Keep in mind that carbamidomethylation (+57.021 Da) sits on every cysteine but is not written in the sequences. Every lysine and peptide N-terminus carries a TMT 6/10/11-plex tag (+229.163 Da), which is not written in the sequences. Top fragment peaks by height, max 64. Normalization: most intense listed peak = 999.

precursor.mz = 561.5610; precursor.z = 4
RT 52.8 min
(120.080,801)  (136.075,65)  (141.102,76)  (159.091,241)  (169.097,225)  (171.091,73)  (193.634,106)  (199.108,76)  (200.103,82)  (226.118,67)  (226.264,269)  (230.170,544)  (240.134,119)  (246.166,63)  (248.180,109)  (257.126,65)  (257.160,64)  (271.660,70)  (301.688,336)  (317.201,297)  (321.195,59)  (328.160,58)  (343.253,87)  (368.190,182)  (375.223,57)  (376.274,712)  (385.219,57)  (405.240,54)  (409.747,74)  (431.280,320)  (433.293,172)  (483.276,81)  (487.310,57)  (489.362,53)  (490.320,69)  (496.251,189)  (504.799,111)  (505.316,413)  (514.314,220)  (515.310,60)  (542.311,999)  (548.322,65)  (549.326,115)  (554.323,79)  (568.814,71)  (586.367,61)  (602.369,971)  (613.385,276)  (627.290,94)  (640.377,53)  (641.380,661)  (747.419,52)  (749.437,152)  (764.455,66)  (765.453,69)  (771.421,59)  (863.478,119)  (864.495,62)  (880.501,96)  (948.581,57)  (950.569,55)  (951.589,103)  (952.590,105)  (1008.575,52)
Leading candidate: SPQVPAAQQMLNFPEK (0.99)
Modifications: only the fixed ones | Matched intensity: 69% | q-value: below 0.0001 | Protein match: SWI/SNF complex subunit SMARCC1 (SMARCC1, Q92922) | Organism: Homo sapiens | Neutral mass: 2242.215 Da
Explained peaks: 376.27 (y_1); 505.32 (y_2); 602.37 (y_3); 301.69 (y_3 2+); 749.44 (y_4); 375.22 (y_4 2+); 863.48 (y_5); 317.20 (b_1); 542.31 (b_3); 641.38 (b_4); 880.50 (b_7); 487.31 (y_2-H2O); 514.31 (a_3); 613.39 (a_4); 141.10 (int. PA-CO); 169.10 (int. PA); 200.10 (int. AQ); 226.12 (int. PQ); 240.13 (int. PAA); 328.16 (int. AQQ); 368.19 (int. PAAQ); 496.25 (int. PAAQQ); 627.29 (int. PAAQQM); 120.08 (Imm-F); 230.17 (whole tag)

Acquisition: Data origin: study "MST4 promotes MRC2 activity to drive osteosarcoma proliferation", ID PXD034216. Species sampled: Homo sapiens. Sample details: strain: SaOS-2; material: osteosarcoma cells; tmt mix: MST4 overexpression and empty vector control, three replicates each. Protease for the digest: trypsin. Mass spectrometer: Orbitrap Fusion. Fragmentation method: HCD.